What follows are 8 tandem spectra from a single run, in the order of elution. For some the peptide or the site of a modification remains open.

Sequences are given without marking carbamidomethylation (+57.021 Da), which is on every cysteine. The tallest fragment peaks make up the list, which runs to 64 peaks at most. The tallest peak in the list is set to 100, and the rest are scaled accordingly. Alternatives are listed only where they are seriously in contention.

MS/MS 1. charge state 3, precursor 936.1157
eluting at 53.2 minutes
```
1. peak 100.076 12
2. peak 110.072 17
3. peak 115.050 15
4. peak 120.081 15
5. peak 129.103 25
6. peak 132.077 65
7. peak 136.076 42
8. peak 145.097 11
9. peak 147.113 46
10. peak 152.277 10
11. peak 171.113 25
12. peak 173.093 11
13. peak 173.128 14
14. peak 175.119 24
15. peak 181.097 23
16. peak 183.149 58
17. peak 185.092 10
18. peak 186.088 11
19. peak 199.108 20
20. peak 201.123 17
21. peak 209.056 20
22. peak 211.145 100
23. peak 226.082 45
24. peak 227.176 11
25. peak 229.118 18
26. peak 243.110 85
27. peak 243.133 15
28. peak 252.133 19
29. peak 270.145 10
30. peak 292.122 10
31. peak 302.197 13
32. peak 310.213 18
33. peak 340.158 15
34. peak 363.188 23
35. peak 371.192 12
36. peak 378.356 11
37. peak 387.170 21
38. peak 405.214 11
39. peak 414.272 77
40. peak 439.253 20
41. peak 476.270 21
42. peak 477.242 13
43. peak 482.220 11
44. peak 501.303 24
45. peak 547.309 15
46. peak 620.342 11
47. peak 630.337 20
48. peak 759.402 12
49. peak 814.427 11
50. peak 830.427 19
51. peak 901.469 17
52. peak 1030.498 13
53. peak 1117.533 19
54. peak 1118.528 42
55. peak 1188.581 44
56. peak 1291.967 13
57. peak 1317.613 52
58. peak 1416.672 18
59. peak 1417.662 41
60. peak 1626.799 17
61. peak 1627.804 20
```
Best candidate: ATPTATETTFQSDDTHVQNTLALSEK
Probability correct: 0.90
Chemical formula: C118H188N32O47 | Bond coverage: 8 of 25 | Species: Phaeodactylum tricornutum
What each peak is:
```
1. peak 100.076 12 unknown
2. peak 110.072 17 imm. H
3. peak 115.050 15 unknown
4. peak 120.081 15 imm. F
5. peak 129.103 25 y1-18
6. peak 132.077 65 unknown
7. peak 136.076 42 unknown
8. peak 145.097 11 a2
9. peak 147.113 46 y1
10. peak 152.277 10 unknown
11. peak 171.113 25 unknown
12. peak 173.093 11 b2
13. peak 173.128 14 unknown
14. peak 175.119 24 unknown
15. peak 181.097 23 unknown
16. peak 183.149 58 unknown
17. peak 185.092 10 unknown
18. peak 186.088 11 unknown
19. peak 199.108 20 unknown
20. peak 201.123 17 unknown
21. peak 209.056 20 unknown
22. peak 211.145 100 unknown
23. peak 226.082 45 unknown
24. peak 227.176 11 unknown
25. peak 229.118 18 unknown
26. peak 243.110 85 unknown
27. peak 243.133 15 unknown
28. peak 252.133 19 b3-18
29. peak 270.145 10 b3
30. peak 292.122 10 unknown
31. peak 302.197 13 unknown
32. peak 310.213 18 unknown
33. peak 340.158 15 unknown
34. peak 363.188 23 y3
35. peak 371.192 12 b4
36. peak 378.356 11 unknown
37. peak 387.170 21 unknown
38. peak 405.214 11 unknown
39. peak 414.272 77 unknown
40. peak 439.253 20 unknown
41. peak 476.270 21 y4
42. peak 477.242 13 unknown
43. peak 482.220 11 unknown
44. peak 501.303 24 unknown
45. peak 547.309 15 y5
46. peak 620.342 11 y11^2+
47. peak 630.337 20 unknown
48. peak 759.402 12 unknown
49. peak 814.427 11 unknown
50. peak 830.427 19 unknown
51. peak 901.469 17 unknown
52. peak 1030.498 13 unknown
53. peak 1117.533 19 unknown
54. peak 1118.528 42 unknown
55. peak 1188.581 44 unknown
56. peak 1291.967 13 unknown
57. peak 1317.613 52 y24^2+
58. peak 1416.672 18 unknown
59. peak 1417.662 41 unknown
60. peak 1626.799 17 unknown
61. peak 1627.804 20 unknown
```

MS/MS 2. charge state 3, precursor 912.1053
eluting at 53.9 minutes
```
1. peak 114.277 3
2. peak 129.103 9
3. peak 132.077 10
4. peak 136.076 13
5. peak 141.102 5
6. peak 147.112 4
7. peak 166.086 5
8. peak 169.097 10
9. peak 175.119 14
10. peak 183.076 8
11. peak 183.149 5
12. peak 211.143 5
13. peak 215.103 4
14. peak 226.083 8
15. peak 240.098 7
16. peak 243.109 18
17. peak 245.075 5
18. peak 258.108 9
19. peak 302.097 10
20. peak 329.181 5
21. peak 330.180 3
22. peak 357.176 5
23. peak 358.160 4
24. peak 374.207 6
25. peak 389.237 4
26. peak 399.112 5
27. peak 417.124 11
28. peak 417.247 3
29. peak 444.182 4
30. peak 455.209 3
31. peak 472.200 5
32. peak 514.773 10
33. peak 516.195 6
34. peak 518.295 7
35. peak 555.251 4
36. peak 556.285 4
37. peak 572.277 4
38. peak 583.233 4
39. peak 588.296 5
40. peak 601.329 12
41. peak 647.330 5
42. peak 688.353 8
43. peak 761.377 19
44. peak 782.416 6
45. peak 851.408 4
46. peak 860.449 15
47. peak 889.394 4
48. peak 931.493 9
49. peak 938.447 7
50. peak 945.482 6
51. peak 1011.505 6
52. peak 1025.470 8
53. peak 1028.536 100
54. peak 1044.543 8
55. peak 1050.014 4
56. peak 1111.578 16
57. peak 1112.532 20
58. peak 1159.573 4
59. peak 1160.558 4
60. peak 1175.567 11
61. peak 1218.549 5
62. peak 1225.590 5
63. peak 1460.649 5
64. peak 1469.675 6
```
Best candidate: NQSNKPIYVDGEDVM[+15.9949]PAVNETLER
Probability correct: 0.99
Chemical formula: C115H184N32O43S | Bond coverage: 17 of 23
What each peak is:
```
1. peak 114.277 3 unknown
2. peak 129.103 9 unknown
3. peak 132.077 10 unknown
4. peak 136.076 13 imm. Y
5. peak 141.102 5 PA-28 internal
6. peak 147.112 4 unknown
7. peak 166.086 5 unknown
8. peak 169.097 10 PA internal
9. peak 175.119 14 y1
10. peak 183.076 8 unknown
11. peak 183.149 5 PI-28 internal
12. peak 211.143 5 PI internal
13. peak 215.103 4 VD internal
14. peak 226.083 8 b2-17
15. peak 240.098 7 unknown
16. peak 243.109 18 b2
17. peak 245.075 5 ED internal
18. peak 258.108 9 unknown
19. peak 302.097 10 DGE internal
20. peak 329.181 5 unknown
21. peak 330.180 3 SNK internal
22. peak 357.176 5 unknown
23. peak 358.160 4 unknown
24. peak 374.207 6 PIY internal
25. peak 389.237 4 unknown
26. peak 399.112 5 unknown
27. peak 417.124 11 DGED internal
28. peak 417.247 3 y3
29. peak 444.182 4 b4
30. peak 455.209 3 unknown
31. peak 472.200 5 unknown
32. peak 514.773 10 y9^2+
33. peak 516.195 6 unknown
34. peak 518.295 7 y4
35. peak 555.251 4 b5-17
36. peak 556.285 4 unknown
37. peak 572.277 4 b5
38. peak 583.233 4 unknown
39. peak 588.296 5 y10^2+
40. peak 601.329 12 unknown
41. peak 647.330 5 y5
42. peak 688.353 8 unknown
43. peak 761.377 19 y6
44. peak 782.416 6 b7
45. peak 851.408 4 unknown
46. peak 860.449 15 y7
47. peak 889.394 4 unknown
48. peak 931.493 9 y8
49. peak 938.447 7 unknown
50. peak 945.482 6 b8
51. peak 1011.505 6 y9-17
52. peak 1025.470 8 unknown
53. peak 1028.536 100 y9
54. peak 1044.543 8 b9
55. peak 1050.014 4 unknown
56. peak 1111.578 16 y10-64
57. peak 1112.532 20 unknown
58. peak 1159.573 4 b10
59. peak 1160.558 4 unknown
60. peak 1175.567 11 y10
61. peak 1218.549 5 unknown
62. peak 1225.590 5 unknown
63. peak 1460.649 5 b13
64. peak 1469.675 6 unknown
```

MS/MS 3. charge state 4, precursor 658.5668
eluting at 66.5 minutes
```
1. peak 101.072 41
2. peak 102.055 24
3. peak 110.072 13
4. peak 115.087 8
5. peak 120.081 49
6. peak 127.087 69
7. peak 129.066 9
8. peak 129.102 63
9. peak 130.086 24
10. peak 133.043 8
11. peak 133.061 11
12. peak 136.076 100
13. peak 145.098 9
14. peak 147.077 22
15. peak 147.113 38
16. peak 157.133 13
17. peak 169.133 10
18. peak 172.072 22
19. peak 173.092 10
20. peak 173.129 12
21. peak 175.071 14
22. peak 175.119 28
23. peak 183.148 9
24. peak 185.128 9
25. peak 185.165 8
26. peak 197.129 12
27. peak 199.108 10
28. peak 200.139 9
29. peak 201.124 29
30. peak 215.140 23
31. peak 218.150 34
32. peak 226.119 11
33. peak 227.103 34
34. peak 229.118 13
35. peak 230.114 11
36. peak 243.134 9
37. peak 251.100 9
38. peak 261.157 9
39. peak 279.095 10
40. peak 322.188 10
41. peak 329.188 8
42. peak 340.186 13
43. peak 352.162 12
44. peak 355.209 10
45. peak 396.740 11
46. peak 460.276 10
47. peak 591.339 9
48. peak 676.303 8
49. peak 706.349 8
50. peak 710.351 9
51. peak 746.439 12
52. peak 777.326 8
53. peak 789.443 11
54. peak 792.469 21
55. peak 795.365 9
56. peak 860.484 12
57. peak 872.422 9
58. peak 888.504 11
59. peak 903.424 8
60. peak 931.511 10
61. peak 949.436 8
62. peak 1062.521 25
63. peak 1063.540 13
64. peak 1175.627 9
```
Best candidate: GNQPELALEDCTQILDQDVHHAK
Probability correct: 0.90
Chemical formula: C110H175N33O40S | Bond coverage: 9 of 22 | Species: Phaeodactylum tricornutum
What each peak is:
```
1. peak 101.072 41 imm. Q
2. peak 102.055 24 imm. E
3. peak 110.072 13 imm. H
4. peak 115.087 8 unknown
5. peak 120.081 49 unknown
6. peak 127.087 69 unknown
7. peak 129.066 9 unknown
8. peak 129.102 63 y1-18
9. peak 130.086 24 y1-17
10. peak 133.043 8 imm. C(cam)
11. peak 133.061 11 unknown
12. peak 136.076 100 unknown
13. peak 145.098 9 unknown
14. peak 147.077 22 unknown
15. peak 147.113 38 y1
16. peak 157.133 13 unknown
17. peak 169.133 10 unknown
18. peak 172.072 22 b2
19. peak 173.092 10 unknown
20. peak 173.129 12 unknown
21. peak 175.071 14 unknown
22. peak 175.119 28 unknown
23. peak 183.148 9 unknown
24. peak 185.128 9 unknown
25. peak 185.165 8 unknown
26. peak 197.129 12 unknown
27. peak 199.108 10 unknown
28. peak 200.139 9 y2-18
29. peak 201.124 29 y2-17
30. peak 215.140 23 unknown
31. peak 218.150 34 y2
32. peak 226.119 11 unknown
33. peak 227.103 34 unknown
34. peak 229.118 13 unknown
35. peak 230.114 11 unknown
36. peak 243.134 9 unknown
37. peak 251.100 9 unknown
38. peak 261.157 9 unknown
39. peak 279.095 10 unknown
40. peak 322.188 10 unknown
41. peak 329.188 8 unknown
42. peak 340.186 13 PEL internal
43. peak 352.162 12 DVH internal
44. peak 355.209 10 y3
45. peak 396.740 11 unknown
46. peak 460.276 10 unknown
47. peak 591.339 9 y5
48. peak 676.303 8 unknown
49. peak 706.349 8 unknown
50. peak 710.351 9 b7
51. peak 746.439 12 unknown
52. peak 777.326 8 unknown
53. peak 789.443 11 unknown
54. peak 792.469 21 unknown
55. peak 795.365 9 unknown
56. peak 860.484 12 unknown
57. peak 872.422 9 unknown
58. peak 888.504 11 unknown
59. peak 903.424 8 unknown
60. peak 931.511 10 unknown
61. peak 949.436 8 y8
62. peak 1062.521 25 y9
63. peak 1063.540 13 unknown
64. peak 1175.627 9 y10
```

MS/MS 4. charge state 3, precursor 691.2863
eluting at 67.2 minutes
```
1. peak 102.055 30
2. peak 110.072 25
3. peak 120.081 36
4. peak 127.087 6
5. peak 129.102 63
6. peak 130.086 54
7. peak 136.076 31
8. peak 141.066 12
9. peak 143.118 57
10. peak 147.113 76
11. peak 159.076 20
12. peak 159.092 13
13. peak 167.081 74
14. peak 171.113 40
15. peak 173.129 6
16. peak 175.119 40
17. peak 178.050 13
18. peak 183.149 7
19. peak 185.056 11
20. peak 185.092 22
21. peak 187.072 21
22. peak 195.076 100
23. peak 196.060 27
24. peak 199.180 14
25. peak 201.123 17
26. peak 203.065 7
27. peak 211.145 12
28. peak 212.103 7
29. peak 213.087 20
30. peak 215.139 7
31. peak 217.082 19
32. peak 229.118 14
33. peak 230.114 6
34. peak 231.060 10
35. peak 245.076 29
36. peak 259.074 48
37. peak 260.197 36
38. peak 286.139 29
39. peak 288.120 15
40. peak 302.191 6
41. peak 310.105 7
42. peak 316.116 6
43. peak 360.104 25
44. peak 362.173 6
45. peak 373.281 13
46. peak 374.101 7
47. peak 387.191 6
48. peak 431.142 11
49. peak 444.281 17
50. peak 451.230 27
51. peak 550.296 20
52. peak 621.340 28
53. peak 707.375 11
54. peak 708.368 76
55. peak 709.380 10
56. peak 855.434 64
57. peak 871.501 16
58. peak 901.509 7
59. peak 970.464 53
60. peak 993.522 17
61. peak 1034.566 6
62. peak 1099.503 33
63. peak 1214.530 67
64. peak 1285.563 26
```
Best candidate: EM[+15.9949]DDDGDEDYHDFVLLK
Probability correct: 0.90
Chemical formula: C88H126N20O36S | Bond coverage: 5 of 16 | Species: Phaeodactylum tricornutum
What each peak is:
```
1. peak 102.055 30 a1
2. peak 110.072 25 imm. H
3. peak 120.081 36 imm. F
4. peak 127.087 6 unknown
5. peak 129.102 63 y1-18
6. peak 130.086 54 y1-17
7. peak 136.076 31 imm. Y
8. peak 141.066 12 unknown
9. peak 143.118 57 unknown
10. peak 147.113 76 y1
11. peak 159.076 20 unknown
12. peak 159.092 13 unknown
13. peak 167.081 74 unknown
14. peak 171.113 40 unknown
15. peak 173.129 6 unknown
16. peak 175.119 40 unknown
17. peak 178.050 13 unknown
18. peak 183.149 7 unknown
19. peak 185.056 11 unknown
20. peak 185.092 22 unknown
21. peak 187.072 21 unknown
22. peak 195.076 100 unknown
23. peak 196.060 27 unknown
24. peak 199.180 14 unknown
25. peak 201.123 17 unknown
26. peak 203.065 7 unknown
27. peak 211.145 12 unknown
28. peak 212.103 7 unknown
29. peak 213.087 20 b2-64
30. peak 215.139 7 unknown
31. peak 217.082 19 unknown
32. peak 229.118 14 unknown
33. peak 230.114 6 unknown
34. peak 231.060 10 unknown
35. peak 245.076 29 unknown
36. peak 259.074 48 b2-18
37. peak 260.197 36 y2
38. peak 286.139 29 unknown
39. peak 288.120 15 unknown
40. peak 302.191 6 unknown
41. peak 310.105 7 unknown
42. peak 316.116 6 unknown
43. peak 360.104 25 DED internal
44. peak 362.173 6 DFV internal
45. peak 373.281 13 y3
46. peak 374.101 7 b3-18
47. peak 387.191 6 unknown
48. peak 431.142 11 unknown
49. peak 444.281 17 unknown
50. peak 451.230 27 unknown
51. peak 550.296 20 unknown
52. peak 621.340 28 unknown
53. peak 707.375 11 unknown
54. peak 708.368 76 unknown
55. peak 709.380 10 unknown
56. peak 855.434 64 unknown
57. peak 871.501 16 y7
58. peak 901.509 7 unknown
59. peak 970.464 53 unknown
60. peak 993.522 17 unknown
61. peak 1034.566 6 y8
62. peak 1099.503 33 unknown
63. peak 1214.530 67 unknown
64. peak 1285.563 26 unknown
```

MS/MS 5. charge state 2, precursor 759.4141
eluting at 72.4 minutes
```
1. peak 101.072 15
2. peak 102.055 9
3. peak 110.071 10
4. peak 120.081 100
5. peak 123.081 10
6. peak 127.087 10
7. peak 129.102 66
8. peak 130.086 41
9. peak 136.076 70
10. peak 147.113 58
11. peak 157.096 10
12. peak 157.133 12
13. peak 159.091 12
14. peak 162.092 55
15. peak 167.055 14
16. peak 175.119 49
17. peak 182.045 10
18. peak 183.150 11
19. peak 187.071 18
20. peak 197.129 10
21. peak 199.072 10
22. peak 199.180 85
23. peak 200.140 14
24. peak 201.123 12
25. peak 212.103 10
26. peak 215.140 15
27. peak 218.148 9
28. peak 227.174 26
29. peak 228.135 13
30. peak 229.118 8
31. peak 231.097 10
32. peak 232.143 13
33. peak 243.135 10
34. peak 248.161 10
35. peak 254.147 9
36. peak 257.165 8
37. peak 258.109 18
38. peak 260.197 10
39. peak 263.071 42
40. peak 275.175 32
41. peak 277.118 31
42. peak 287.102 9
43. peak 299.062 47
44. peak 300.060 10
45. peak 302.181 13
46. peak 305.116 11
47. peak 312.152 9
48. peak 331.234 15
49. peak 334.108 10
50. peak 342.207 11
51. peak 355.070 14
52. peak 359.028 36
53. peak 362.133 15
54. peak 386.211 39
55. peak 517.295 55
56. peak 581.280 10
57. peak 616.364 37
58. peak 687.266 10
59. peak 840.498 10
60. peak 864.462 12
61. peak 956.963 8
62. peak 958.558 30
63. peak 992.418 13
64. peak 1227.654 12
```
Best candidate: IIDM[+15.9949]ATQIVGEALK
Probability correct: 0.95
Chemical formula: C66H116N16O22S | Bond coverage: 8 of 13 | Species: Phaeodactylum tricornutum
What each peak is:
```
1. peak 101.072 15 imm. Q
2. peak 102.055 9 imm. E
3. peak 110.071 10 unknown
4. peak 120.081 100 unknown
5. peak 123.081 10 unknown
6. peak 127.087 10 unknown
7. peak 129.102 66 y1-18
8. peak 130.086 41 y1-17
9. peak 136.076 70 unknown
10. peak 147.113 58 y1
11. peak 157.096 10 unknown
12. peak 157.133 12 unknown
13. peak 159.091 12 unknown
14. peak 162.092 55 unknown
15. peak 167.055 14 unknown
16. peak 175.119 49 unknown
17. peak 182.045 10 unknown
18. peak 183.150 11 unknown
19. peak 187.071 18 unknown
20. peak 197.129 10 unknown
21. peak 199.072 10 unknown
22. peak 199.180 85 a2
23. peak 200.140 14 unknown
24. peak 201.123 12 unknown
25. peak 212.103 10 unknown
26. peak 215.140 15 unknown
27. peak 218.148 9 unknown
28. peak 227.174 26 b2
29. peak 228.135 13 unknown
30. peak 229.118 8 unknown
31. peak 231.097 10 unknown
32. peak 232.143 13 unknown
33. peak 243.135 10 unknown
34. peak 248.161 10 unknown
35. peak 254.147 9 unknown
36. peak 257.165 8 unknown
37. peak 258.109 18 GEA internal
38. peak 260.197 10 y2
39. peak 263.071 42 unknown
40. peak 275.175 32 unknown
41. peak 277.118 31 unknown
42. peak 287.102 9 unknown
43. peak 299.062 47 unknown
44. peak 300.060 10 unknown
45. peak 302.181 13 unknown
46. peak 305.116 11 unknown
47. peak 312.152 9 unknown
48. peak 331.234 15 y3
49. peak 334.108 10 DM[+15.9949]A internal
50. peak 342.207 11 b3
51. peak 355.070 14 unknown
52. peak 359.028 36 unknown
53. peak 362.133 15 unknown
54. peak 386.211 39 unknown
55. peak 517.295 55 y5
56. peak 581.280 10 unknown
57. peak 616.364 37 y6
58. peak 687.266 10 unknown
59. peak 840.498 10 y8-17
60. peak 864.462 12 unknown
61. peak 956.963 8 unknown
62. peak 958.558 30 y9
63. peak 992.418 13 unknown
64. peak 1227.654 12 y12-64
```

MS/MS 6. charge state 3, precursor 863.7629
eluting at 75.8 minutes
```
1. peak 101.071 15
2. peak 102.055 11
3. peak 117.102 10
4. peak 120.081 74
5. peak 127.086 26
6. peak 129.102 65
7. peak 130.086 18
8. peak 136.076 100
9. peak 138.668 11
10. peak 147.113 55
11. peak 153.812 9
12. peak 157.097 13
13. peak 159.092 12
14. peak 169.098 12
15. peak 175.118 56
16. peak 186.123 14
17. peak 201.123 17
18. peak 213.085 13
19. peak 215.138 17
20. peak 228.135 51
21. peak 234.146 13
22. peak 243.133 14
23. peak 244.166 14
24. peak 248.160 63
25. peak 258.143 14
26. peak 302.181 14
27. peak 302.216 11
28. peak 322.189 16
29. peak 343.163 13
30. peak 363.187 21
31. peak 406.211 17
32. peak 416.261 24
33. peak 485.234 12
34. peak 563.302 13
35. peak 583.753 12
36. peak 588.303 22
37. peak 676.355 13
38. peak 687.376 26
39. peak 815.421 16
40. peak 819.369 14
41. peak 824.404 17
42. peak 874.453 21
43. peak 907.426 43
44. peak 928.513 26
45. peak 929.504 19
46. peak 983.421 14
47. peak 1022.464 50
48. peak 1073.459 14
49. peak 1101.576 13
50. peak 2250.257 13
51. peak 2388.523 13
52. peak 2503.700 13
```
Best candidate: unassigned

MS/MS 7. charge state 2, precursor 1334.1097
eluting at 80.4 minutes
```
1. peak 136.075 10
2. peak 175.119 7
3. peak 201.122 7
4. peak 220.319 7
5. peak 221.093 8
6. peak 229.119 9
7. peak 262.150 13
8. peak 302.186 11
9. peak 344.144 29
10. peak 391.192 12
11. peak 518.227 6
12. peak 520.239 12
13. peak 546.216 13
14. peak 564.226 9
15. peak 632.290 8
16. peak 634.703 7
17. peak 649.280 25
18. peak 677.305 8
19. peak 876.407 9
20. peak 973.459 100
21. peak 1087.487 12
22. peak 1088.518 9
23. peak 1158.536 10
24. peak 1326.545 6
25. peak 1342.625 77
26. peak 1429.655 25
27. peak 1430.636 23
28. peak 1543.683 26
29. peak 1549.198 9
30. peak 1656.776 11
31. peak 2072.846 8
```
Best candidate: unidentified

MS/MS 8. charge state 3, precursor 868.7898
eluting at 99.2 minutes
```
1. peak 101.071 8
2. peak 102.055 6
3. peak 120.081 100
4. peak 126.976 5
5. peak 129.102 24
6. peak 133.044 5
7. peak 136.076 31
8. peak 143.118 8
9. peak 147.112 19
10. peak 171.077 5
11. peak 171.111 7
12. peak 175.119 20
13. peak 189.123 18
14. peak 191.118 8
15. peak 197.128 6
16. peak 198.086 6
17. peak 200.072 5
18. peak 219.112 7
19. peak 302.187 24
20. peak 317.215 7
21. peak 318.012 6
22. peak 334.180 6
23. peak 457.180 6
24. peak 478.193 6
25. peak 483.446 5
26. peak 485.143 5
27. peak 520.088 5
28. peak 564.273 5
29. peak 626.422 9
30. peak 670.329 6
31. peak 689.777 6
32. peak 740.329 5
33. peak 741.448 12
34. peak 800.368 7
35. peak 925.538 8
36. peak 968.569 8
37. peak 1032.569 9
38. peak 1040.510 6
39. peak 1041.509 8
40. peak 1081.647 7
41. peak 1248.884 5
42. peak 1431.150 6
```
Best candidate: not identified

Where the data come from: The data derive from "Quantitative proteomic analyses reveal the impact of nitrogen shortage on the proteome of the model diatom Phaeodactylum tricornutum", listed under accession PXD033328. Source species: Phaeodactylum tricornutum. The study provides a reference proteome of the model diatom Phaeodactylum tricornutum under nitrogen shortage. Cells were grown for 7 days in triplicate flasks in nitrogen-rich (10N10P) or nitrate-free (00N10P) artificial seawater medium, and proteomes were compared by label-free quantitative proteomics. 20 µg protein stacked in NuPAGE gel, in-gel trypsin digestion, tip-based strong cation exchange into 4 fractions, C18 desalting; nanoLC (Reprosil C18, 140 min gradient) on Q Exactive HF, data-dependent MS/MS. The sample: strain: Pt1 CCMP2561; material: cells; time: 7 days. Proteins were proteolysed with trypsin. Acquisition: HCD on Q Exactive HF.